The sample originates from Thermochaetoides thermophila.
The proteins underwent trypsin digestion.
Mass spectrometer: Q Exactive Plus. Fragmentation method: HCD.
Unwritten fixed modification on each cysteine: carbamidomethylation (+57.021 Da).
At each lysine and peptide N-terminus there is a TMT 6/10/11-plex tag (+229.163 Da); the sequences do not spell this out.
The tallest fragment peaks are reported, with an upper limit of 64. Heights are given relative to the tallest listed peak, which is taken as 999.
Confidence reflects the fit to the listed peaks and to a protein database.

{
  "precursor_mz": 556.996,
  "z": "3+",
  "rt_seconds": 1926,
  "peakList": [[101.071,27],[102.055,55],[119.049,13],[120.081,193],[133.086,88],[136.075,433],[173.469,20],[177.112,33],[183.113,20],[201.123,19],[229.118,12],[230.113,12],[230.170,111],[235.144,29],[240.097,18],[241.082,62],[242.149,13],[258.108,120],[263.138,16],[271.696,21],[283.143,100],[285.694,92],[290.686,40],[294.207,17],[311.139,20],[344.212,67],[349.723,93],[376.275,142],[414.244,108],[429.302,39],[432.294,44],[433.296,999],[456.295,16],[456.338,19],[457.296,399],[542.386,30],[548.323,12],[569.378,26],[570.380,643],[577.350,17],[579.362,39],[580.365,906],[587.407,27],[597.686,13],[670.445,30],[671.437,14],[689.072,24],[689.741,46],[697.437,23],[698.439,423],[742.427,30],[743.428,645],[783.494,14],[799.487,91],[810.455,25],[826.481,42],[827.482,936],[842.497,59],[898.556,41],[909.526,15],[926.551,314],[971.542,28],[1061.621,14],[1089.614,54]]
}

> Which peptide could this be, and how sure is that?
NLLQEVYFGK
Confidence in the match: very strong
Other contenders: -

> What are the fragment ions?
  101.071 immonium Q
  102.055 immonium E
  120.081 immonium F
  136.075 immonium Y
  201.123 int. EV-CO
  229.118 int. EV
  230.113 int. QE-CO
  230.170 intact tag
  235.144 int. VY-CO
  240.097 int. QE-H2O
  242.149 int. LQ
  258.108 int. QE
  263.138 int. VY
  283.143 int. YF-CO
  290.686 y3²⁺
  311.139 int. YF
  344.212 b1
  376.275 y1
  429.302 a2
  433.296 y2
  457.296 b2
  542.386 a3
  570.380 b3
  580.365 y3
  670.445 a4
  698.439 b4
  743.428 y4
  799.487 a5
  810.455 b5-NH3
  827.482 b5
  842.497 y5
  898.556 a6
  909.526 b6-NH3
  926.551 b6
  971.542 y6
  1061.621 a7
  1089.614 b7

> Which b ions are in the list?
b1, b2, b3, b4, b5, b6 and b7.

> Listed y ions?
y1, y2, y3, y4, y5 and y6.

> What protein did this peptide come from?
F-actin-capping protein subunit beta (CTHT_0053450, G0SDY5, Chaetomium thermophilum), residues 244 to 253.

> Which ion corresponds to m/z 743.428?
The m/z 743.428 peak is y4, meaning the last 4 residues (YFGK), charge 1+.